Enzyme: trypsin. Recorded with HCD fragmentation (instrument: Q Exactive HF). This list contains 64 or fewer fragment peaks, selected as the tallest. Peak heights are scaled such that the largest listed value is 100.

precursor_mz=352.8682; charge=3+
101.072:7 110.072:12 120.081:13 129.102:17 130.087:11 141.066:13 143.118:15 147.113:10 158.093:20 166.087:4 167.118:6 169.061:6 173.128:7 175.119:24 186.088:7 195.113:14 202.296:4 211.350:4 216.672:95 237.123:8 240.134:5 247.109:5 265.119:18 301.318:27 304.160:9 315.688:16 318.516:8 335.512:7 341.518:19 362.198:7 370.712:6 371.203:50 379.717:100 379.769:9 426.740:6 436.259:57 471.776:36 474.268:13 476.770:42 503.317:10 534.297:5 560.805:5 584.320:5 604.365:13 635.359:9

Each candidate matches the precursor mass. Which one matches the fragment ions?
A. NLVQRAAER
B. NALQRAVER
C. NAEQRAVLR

Candidate B: NALQRAVER. b and y ion matches: 3 for A, 8 for B and 4 for C.

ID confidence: 0.99
Peak identities: 379.717: y(6)++ | 436.259: y(7)++ | 371.203: y(6)-NH3++ | 471.776: y(8)++ | 175.119: y(1) | 158.093: a(2) | 315.688: y(5)++ | 474.268: y(4) | 304.160: y(2) | 101.072: imm Q | 186.088: b(2) | 370.712: y(6)-H2O++ | 169.061: b(2)-NH3